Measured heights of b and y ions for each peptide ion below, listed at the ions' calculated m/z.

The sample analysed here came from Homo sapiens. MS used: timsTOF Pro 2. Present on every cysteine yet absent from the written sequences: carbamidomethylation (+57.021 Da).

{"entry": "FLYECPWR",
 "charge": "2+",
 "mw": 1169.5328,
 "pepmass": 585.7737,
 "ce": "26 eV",
 "mz_values": [261.160, 424.223, 458.251, 553.266, 618.282, 713.296, 747.324, 810.349, 910.388, 1023.472],
 "intensity_values": [43, 34, 24, 24, 57, 18, 41, 15, 100, 31],
 "assignment": ["b2", "b3", "y3", "b4", "y4", "b5", "y5", "b6", "y6", "y7"]}

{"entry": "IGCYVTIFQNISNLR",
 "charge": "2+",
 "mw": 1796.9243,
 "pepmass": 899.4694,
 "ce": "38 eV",
 "mz_values": [331.143, 402.246, 489.278, 494.207, 593.275, 602.362, 694.323, 716.405, 807.407, 844.464, 954.475, 991.532, 1082.534, 1104.616, 1205.664, 1304.732, 1309.661, 1467.795, 1510.736],
 "intensity_values": [47, 71, 48, 38, 100, 57, 17, 63, 48, 23, 38, 47, 55, 50, 75, 49, 10, 46, 38],
 "assignment": ["b3", "y3", "y4", "b4", "b5", "y5", "b6", "y6", "b7", "y7", "b8", "y8", "b9", "y9", "y10", "y11", "b11", "y12", "b13"]}

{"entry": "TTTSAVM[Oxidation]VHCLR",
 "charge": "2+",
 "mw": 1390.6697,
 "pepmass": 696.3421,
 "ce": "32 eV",
 "mz_values": [448.234, 561.288, 585.293, 684.361, 807.392, 831.396, 930.465, 944.451, 1001.502, 1088.534, 1189.582],
 "intensity_values": [64, 98, 100, 59, 73, 94, 100, 72, 93, 84, 73],
 "assignment": ["y3", "b6", "y4", "y5", "b8", "y6", "y7", "b9", "y8", "y9", "y10"]}